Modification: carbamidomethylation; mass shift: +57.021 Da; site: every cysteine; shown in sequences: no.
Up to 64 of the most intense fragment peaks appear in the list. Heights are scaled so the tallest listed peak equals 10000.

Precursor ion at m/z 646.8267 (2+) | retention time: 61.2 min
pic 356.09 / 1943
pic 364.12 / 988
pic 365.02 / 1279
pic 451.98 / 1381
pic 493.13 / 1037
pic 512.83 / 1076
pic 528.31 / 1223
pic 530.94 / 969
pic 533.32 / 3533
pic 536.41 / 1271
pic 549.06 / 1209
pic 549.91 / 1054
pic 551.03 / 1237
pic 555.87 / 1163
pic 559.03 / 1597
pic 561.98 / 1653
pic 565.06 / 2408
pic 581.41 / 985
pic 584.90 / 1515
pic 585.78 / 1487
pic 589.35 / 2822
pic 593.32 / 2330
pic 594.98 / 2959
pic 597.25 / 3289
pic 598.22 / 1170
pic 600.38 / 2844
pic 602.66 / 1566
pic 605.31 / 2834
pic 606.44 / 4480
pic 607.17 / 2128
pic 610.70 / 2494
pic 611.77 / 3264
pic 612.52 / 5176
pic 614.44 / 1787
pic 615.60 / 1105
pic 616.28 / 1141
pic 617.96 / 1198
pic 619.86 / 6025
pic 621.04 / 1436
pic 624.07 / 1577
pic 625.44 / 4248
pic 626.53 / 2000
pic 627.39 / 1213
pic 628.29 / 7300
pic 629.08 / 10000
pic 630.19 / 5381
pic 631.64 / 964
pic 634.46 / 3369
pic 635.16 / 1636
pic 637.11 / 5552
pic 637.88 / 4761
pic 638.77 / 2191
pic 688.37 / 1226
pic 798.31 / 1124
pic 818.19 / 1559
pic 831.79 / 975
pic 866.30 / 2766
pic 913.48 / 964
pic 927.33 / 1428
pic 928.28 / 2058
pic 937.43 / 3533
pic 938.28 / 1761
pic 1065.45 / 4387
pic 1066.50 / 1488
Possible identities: {"NLQANYDDLVK": "90%"}
Molecular formula: C56H89N15O20; Calculated monoisotopic mass: 1291.6408 Da; Matched intensity: 15%; Backbone bonds with an ion: 4 of 10; From protein: Uncharacterized protein (PMACD_LOCUS8753, A0A821TFZ9); Protein positions: 393-403; Order not shown by the fragments: N1-L2, N5-Y6, D7-K11
Marked peaks: b3 = 356.09 | y9^2+ = 533.32 | y5 = 589.35 | y7 = 866.30 | y8 = 937.43 | y8 iso1 = 938.28 | y9 = 1065.45 | y9 iso1 = 1066.50

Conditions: This one is from Pieris rapae rapae. Conditions of this sample: health: wild-caught adult male. Digestion: trypsin. Data were collected with CID fragmentation on Orbitrap Fusion Lumos. MS2 resolution: low (0.5 m/z tolerance).